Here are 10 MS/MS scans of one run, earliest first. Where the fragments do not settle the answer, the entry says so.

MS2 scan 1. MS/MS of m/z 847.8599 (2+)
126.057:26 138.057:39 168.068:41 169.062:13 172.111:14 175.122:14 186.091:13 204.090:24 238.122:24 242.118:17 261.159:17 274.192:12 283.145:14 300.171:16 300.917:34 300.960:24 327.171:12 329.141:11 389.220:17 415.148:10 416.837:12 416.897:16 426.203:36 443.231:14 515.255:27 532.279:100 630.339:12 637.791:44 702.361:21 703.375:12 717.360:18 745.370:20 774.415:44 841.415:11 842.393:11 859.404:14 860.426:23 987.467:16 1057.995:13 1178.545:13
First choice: GEMQDM(+15.99)QNN(+0.98)GNGQVR - 75%; else GEM(+15.99)QDMQNN(+0.98)GNGQVR - 15%; else something unlisted - 10%
The fragments leave the site open.
Peak annotations, assuming the first:
126.057 26 ?
138.057 39 ?
168.068 41 ?
169.062 13 b2-18
172.111 14 ?
175.122 14 y1
186.091 13 ?
204.090 24 ?
238.122 24 ?
242.118 17 ?
261.159 17 ?
274.192 12 y2
283.145 14 ?
300.171 16 ?
300.917 34 ?
300.960 24 ?
327.171 12 ?
329.141 11 ?
389.220 17 ?
415.148 10 ?
416.837 12 ?
416.897 16 ?
426.203 36 ?
443.231 14 ?
515.255 27 ?
532.279 100 ?
630.339 12 y6
637.791 44 ?
702.361 21 ?
703.375 12 ?
717.360 18 ?
745.370 20 y7
774.415 44 ?
841.415 11 ?
842.393 11 y8-17
859.404 14 y8
860.426 23 ?
987.467 16 y9
1057.995 13 ?
1178.545 13 ?

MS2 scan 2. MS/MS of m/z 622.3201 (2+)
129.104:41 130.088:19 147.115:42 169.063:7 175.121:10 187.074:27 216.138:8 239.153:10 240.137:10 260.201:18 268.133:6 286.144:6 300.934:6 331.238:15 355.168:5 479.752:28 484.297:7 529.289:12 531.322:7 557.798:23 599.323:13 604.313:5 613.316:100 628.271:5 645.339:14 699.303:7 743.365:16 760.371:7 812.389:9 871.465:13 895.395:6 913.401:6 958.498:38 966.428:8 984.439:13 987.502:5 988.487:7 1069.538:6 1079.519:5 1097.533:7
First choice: EGVSKD(-18.01)DAEALK - 45%; else EGVSKDD(-18.01)AEALK - 45%
The fragments leave the site open.
Peak annotations, assuming the first:
129.104 41 y1-18
130.088 19 y1-17
147.115 42 y1
169.063 7 b2-18
175.121 10 ?
187.074 27 b2
216.138 8 internal SK
239.153 10 ?
240.137 10 ?
260.201 18 y2
268.133 6 b3-18
286.144 6 b3
300.934 6 ?
331.238 15 y3
355.168 5 b4-18
479.752 28 y9^2+
484.297 7 ?
529.289 12 y10^2+
531.322 7 y5
557.798 23 y11^2+
599.323 13 ?
604.313 5 ?
613.316 100 parent-18^2+
628.271 5 ?
645.339 14 ?
699.303 7 ?
743.365 16 y7
760.371 7 ?
812.389 9 ?
871.465 13 y8
895.395 6 b9-18
913.401 6 b9
958.498 38 y9
966.428 8 b10-18
984.439 13 b10
987.502 5 ?
988.487 7 ?
1069.538 6 a11
1079.519 5 b11-18
1097.533 7 b11

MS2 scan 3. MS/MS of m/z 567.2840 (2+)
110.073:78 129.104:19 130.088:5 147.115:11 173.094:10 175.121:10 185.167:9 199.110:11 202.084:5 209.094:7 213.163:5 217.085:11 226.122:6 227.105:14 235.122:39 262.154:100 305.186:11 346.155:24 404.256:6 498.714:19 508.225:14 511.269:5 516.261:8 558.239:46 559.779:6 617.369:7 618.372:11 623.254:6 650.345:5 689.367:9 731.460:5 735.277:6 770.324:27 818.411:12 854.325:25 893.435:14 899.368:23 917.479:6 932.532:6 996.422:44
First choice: TDVENDVSVR - 80%; else something unlisted - 20%
Peak annotations:
110.073 78 ?
129.104 19 ?
130.088 5 ?
147.115 11 ?
173.094 10 ?
175.121 10 y1
185.167 9 ?
199.110 11 ?
202.084 5 ?
209.094 7 ?
213.163 5 ?
217.085 11 b2
226.122 6 ?
227.105 14 ?
235.122 39 ?
262.154 100 ?
305.186 11 ?
346.155 24 ?
404.256 6 ?
498.714 19 ?
508.225 14 ?
511.269 5 ?
516.261 8 ?
558.239 46 ?
559.779 6 ?
617.369 7 ?
618.372 11 ?
623.254 6 ?
650.345 5 ?
689.367 9 y6
731.460 5 ?
735.277 6 ?
770.324 27 ?
818.411 12 y7
854.325 25 ?
893.435 14 ?
899.368 23 ?
917.479 6 y8
932.532 6 ?
996.422 44 ?

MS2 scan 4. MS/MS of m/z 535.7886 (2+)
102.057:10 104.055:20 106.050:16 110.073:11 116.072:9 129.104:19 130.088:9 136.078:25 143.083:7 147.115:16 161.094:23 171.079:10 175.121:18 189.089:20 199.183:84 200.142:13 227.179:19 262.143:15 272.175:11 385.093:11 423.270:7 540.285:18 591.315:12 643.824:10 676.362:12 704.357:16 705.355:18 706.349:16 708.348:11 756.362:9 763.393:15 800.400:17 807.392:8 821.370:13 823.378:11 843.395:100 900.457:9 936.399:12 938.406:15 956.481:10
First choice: IISTDYTTR via the M+1 peak - 99%
Peak annotations:
102.057 10 ?
104.055 20 ?
106.050 16 ?
110.073 11 ?
116.072 9 ?
129.104 19 ?
130.088 9 ?
136.078 25 Y immonium
143.083 7 ?
147.115 16 ?
161.094 23 internal ST-28
171.079 10 internal ST-18
175.121 18 y1
189.089 20 internal ST
199.183 84 a2
200.142 13 ?
227.179 19 b2
262.143 15 ?
272.175 11 ?
385.093 11 ?
423.270 7 ?
540.285 18 y4
591.315 12 ?
643.824 10 ?
676.362 12 ?
704.357 16 ?
705.355 18 ?
706.349 16 ?
708.348 11 ?
756.362 9 y6
763.393 15 ?
800.400 17 ?
807.392 8 ?
821.370 13 ?
823.378 11 ?
843.395 100 y7
900.457 9 ?
936.399 12 ?
938.406 15 ?
956.481 10 y8

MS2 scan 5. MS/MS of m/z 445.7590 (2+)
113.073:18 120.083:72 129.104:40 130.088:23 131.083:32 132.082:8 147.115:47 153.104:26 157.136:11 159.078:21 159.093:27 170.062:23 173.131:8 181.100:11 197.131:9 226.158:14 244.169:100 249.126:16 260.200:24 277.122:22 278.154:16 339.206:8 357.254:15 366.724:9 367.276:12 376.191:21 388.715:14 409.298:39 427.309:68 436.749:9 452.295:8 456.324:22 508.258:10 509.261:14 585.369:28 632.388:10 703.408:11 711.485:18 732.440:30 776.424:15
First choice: GTFEVLPK - 99%
Peak annotations:
113.073 18 ?
120.083 72 F immonium
129.104 40 y1-18
130.088 23 y1-17
131.083 32 a2
132.082 8 ?
147.115 47 y1
153.104 26 ?
157.136 11 ?
159.078 21 b2
159.093 27 ?
170.062 23 ?
173.131 8 ?
181.100 11 ?
197.131 9 ?
226.158 14 y2-18
244.169 100 y2
249.126 16 internal TF
260.200 24 ?
277.122 22 internal FE
278.154 16 a3
339.206 8 ?
357.254 15 y3
366.724 9 y6^2+
367.276 12 ?
376.191 21 internal FEV
388.715 14 ?
409.298 39 ?
427.309 68 ?
436.749 9 parent-18^2+
452.295 8 ?
456.324 22 y4
508.258 10 ?
509.261 14 ?
585.369 28 y5
632.388 10 ?
703.408 11 ?
711.485 18 ?
732.440 30 y6
776.424 15 ?

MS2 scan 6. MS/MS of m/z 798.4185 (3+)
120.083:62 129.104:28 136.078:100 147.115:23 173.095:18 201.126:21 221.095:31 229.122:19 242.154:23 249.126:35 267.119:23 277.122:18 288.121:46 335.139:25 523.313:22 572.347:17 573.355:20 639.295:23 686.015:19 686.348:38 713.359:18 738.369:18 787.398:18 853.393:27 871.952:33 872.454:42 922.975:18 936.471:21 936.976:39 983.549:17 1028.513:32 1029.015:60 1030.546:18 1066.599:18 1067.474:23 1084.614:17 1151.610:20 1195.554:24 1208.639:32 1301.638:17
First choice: KGLTNLVEGATIQDVDVYWDR via the M+1 peak - 90%
Peak annotations:
120.083 62 ?
129.104 28 ?
136.078 100 Y immonium
147.115 23 ?
173.095 18 ?
201.126 21 ?
221.095 31 ?
229.122 19 ?
242.154 23 ?
249.126 35 ?
267.119 23 ?
277.122 18 ?
288.121 46 ?
335.139 25 ?
523.313 22 ?
572.347 17 ?
573.355 20 ?
639.295 23 y4
686.015 19 ?
686.348 38 ?
713.359 18 ?
738.369 18 y5
787.398 18 ?
853.393 27 y6
871.952 33 ?
872.454 42 ?
922.975 18 ?
936.471 21 ?
936.976 39 ?
983.549 17 b10
1028.513 32 ?
1029.015 60 ?
1030.546 18 ?
1066.599 18 b11-18
1067.474 23 y8
1084.614 17 b11
1151.610 20 ?
1195.554 24 y9
1208.639 32 ?
1301.638 17 ?

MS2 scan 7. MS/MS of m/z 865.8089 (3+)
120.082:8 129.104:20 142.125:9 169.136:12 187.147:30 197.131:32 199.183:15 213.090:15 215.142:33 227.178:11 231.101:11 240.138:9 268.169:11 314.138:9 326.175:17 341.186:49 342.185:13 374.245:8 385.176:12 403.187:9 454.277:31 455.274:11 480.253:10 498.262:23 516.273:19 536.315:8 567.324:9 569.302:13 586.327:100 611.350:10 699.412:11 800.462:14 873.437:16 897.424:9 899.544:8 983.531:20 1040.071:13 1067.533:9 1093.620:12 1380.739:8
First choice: LTETAIFADSPHELGIVTIPDKIN via the M+1 peak - 90%
Peak annotations:
120.082 8 F immonium
129.104 20 ?
142.125 9 ?
169.136 12 ?
187.147 30 a2
197.131 32 b2-18
199.183 15 ?
213.090 15 internal PD
215.142 33 b2
227.178 11 ?
231.101 11 internal TE
240.138 9 ?
268.169 11 ?
314.138 9 ?
326.175 17 b3-18
341.186 49 internal PDK
342.185 13 ?
374.245 8 y3
385.176 12 ?
403.187 9 internal TETA
454.277 31 ?
455.274 11 ?
480.253 10 ?
498.262 23 b5-18
516.273 19 b5
536.315 8 ?
567.324 9 ?
569.302 13 y5-17
586.327 100 y5
611.350 10 b6-18
699.412 11 y6
800.462 14 y7
873.437 16 ?
897.424 9 ?
899.544 8 ?
983.531 20 y18^2+
1040.071 13 y19^2+
1067.533 9 ?
1093.620 12 ?
1380.739 8 ?

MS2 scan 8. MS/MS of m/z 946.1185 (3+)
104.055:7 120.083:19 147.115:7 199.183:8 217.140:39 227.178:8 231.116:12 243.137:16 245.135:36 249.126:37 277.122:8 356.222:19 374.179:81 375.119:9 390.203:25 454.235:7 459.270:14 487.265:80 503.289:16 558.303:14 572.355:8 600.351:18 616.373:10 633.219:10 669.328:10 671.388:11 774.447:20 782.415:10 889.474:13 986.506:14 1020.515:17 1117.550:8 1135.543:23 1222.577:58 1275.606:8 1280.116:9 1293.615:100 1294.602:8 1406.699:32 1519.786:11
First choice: EFSGDDILVAHNASFDMGFLNTSYGK via the M+1 peak - 90%
Peak annotations:
104.055 7 M immonium
120.083 19 F immonium
147.115 7 y1
199.183 8 ?
217.140 39 ?
227.178 8 ?
231.116 12 ?
243.137 16 ?
245.135 36 ?
249.126 37 a2
277.122 8 b2
356.222 19 ?
374.179 81 ?
375.119 9 ?
390.203 25 ?
454.235 7 y4
459.270 14 ?
487.265 80 ?
503.289 16 ?
558.303 14 ?
572.355 8 ?
600.351 18 ?
616.373 10 ?
633.219 10 b6-18
669.328 10 y6
671.388 11 ?
774.447 20 ?
782.415 10 y7
889.474 13 ?
986.506 14 y9
1020.515 17 ?
1117.550 8 y10
1135.543 23 ?
1222.577 58 ?
1275.606 8 ?
1280.116 9 y24^2+
1293.615 100 ?
1294.602 8 ?
1406.699 32 ?
1519.786 11 ?

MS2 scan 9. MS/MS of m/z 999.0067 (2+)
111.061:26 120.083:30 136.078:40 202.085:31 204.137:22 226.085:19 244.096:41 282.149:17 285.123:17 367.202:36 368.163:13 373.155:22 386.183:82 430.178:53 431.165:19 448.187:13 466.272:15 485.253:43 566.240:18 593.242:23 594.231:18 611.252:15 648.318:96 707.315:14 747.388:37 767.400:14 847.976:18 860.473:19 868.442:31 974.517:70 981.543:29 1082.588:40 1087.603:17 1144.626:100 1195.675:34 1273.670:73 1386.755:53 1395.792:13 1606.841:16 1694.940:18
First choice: ENFGYLEGINLVYVGD(-18.01)GR - 85%; else something unlisted - 15%
Peak annotations:
111.061 26 ?
120.083 30 F immonium
136.078 40 Y immonium
202.085 31 ?
204.137 22 ?
226.085 19 b2-18
244.096 41 b2
282.149 17 ?
285.123 17 ?
367.202 36 ?
368.163 13 internal FGY
373.155 22 b3-18
386.183 82 y4
430.178 53 b4-18
431.165 19 b4-17
448.187 13 b4
466.272 15 ?
485.253 43 y5
566.240 18 ?
593.242 23 b5-18
594.231 18 b5-17
611.252 15 b5
648.318 96 y6
707.315 14 b6-17
747.388 37 y7
767.400 14 ?
847.976 18 ?
860.473 19 y8
868.442 31 ?
974.517 70 y9
981.543 29 ?
1082.588 40 ?
1087.603 17 y10
1144.626 100 y11
1195.675 34 ?
1273.670 73 y12
1386.755 53 y13
1395.792 13 ?
1606.841 16 y15
1694.940 18 ?

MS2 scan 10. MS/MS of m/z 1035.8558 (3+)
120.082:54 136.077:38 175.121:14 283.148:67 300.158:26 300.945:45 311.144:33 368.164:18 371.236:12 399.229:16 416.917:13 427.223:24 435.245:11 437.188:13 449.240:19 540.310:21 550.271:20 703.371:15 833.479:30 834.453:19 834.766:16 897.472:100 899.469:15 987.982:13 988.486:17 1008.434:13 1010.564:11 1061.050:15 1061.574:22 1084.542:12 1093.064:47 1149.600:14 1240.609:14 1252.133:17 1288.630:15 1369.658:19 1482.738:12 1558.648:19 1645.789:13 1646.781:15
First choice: FYGSFGFLPISEIYLEDDIPHIDM(+15.99)LR via the M+2 peak - 99%
Peak annotations:
120.082 54 F immonium
136.077 38 Y immonium
175.121 14 y1
283.148 67 a2
300.158 26 ?
300.945 45 ?
311.144 33 b2
368.164 18 b3
371.236 12 ?
399.229 16 ?
416.917 13 ?
427.223 24 internal PISE
435.245 11 y3
437.188 13 b4-18
449.240 19 y7^2+
540.310 21 internal PISEI
550.271 20 y4
703.371 15 internal PISEIY
833.479 30 ?
834.453 19 ?
834.766 16 ?
897.472 100 y7
899.469 15 ?
987.982 13 y16^2+
988.486 17 y16^2+ 13C
1008.434 13 ?
1010.564 11 y8
1061.050 15 ?
1061.574 22 ?
1084.542 12 y18-17^2+
1093.064 47 y18^2+
1149.600 14 y19^2+
1240.609 14 y10
1252.133 17 ?
1288.630 15 ?
1369.658 19 y11
1482.738 12 y12
1558.648 19 ?
1645.789 13 y13
1646.781 15 y13 13C

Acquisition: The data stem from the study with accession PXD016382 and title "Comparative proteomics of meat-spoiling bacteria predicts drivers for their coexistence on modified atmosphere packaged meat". The sample: material: bacterial cells; medium: meat simulation medium; time: exponential growth phase. The digest was prepared with trypsin. Instrument and fragmentation method: Q Exactive HF-X, HCD.